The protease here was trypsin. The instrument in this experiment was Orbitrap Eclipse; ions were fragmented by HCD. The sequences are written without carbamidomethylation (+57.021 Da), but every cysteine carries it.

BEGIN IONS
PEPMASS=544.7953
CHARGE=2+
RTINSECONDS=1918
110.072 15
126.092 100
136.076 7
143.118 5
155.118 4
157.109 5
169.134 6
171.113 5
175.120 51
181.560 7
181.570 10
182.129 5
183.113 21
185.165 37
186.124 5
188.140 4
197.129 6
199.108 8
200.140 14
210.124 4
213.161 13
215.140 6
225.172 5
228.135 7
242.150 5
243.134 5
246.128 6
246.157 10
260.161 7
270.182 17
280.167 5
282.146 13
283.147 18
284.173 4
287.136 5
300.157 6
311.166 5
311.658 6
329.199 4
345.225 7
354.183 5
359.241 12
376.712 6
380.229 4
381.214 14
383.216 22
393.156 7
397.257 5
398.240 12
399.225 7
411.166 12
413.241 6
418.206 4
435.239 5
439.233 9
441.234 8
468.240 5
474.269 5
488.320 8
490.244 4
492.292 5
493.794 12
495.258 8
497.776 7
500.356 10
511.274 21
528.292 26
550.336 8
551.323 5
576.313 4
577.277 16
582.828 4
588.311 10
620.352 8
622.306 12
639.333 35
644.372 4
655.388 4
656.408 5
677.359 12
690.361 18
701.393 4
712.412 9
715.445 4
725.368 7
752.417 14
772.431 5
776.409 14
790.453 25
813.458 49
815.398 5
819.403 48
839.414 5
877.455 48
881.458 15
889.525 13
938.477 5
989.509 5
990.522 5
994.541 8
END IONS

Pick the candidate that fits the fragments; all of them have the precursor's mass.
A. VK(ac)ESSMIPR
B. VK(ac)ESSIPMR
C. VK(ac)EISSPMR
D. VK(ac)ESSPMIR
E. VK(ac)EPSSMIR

Option C. Ion types: b and y; matched: 7 for A, 7 for B, 9 for C, 7 for D and 7 for E.

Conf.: 99%
Identified fragments: y1 175.120, y4 490.244, y5 577.277, y6 690.361, y7 819.403, y8 989.509, y8^2 495.258, b2 270.182, b3 399.225, y1-H2O 157.109, b3-H2O 381.214, immonium K(ac)-NH3 126.092, immonium K(ac) 143.118